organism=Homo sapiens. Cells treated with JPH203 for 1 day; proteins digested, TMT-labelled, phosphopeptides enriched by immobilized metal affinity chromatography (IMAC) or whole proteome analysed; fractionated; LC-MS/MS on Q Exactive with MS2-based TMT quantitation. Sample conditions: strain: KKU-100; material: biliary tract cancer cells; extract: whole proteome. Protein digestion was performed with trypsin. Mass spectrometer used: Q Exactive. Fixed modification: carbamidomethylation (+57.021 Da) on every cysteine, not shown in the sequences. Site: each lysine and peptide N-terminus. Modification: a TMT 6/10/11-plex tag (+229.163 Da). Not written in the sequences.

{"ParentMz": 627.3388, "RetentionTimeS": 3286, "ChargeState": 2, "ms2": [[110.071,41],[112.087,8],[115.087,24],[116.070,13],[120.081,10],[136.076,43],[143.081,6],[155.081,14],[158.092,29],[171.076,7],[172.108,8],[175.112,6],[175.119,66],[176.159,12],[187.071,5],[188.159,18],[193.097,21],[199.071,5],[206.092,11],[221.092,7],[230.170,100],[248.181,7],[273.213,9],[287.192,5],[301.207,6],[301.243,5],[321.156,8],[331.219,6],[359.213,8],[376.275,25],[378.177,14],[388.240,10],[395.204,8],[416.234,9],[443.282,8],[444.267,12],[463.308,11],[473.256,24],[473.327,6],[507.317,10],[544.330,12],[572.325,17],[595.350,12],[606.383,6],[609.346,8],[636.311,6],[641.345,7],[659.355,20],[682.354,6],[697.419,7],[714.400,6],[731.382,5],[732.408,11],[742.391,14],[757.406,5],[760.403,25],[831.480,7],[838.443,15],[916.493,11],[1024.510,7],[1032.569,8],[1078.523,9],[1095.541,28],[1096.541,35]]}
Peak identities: 175.12 y(1) +R, 395.20 y(3) +GY, 682.35 y(6) +STV, 838.44 y(8) +GV, 287.19 b(1) +G, 416.23 b(2) +E, 473.26 b(3) +G, 572.33 b(4) +V, 659.36 b(5) +S, 760.40 b(6) +T, 916.49 b(8) +VG, 158.09 y(1)-NH3, 321.16 y(2)-NH3, 378.18 y(3)-NH3, 641.35 b(5)-H2O, 742.39 b(6)-H2O, 388.24 a(2), 544.33 a(4), 732.41 a(6), 112.09 immonium R-NH3, 136.08 immonium Y, 230.17 intact tag
Match: GEGVSTVGYR 0.99
Modifications: only the fixed ones
Monoisotopic mass: 1252.6615 Da
Share of listed intensity explained: 50%
Bonds covered: 9 of 9
Protein: Thyroid transcription factor 1-associated protein 26 (CCDC59, Q9P031)
Position in protein: 19-28
Taxon: Homo sapiens
Neutral mass: 1252.663 Da
Order not shown by the fragments: none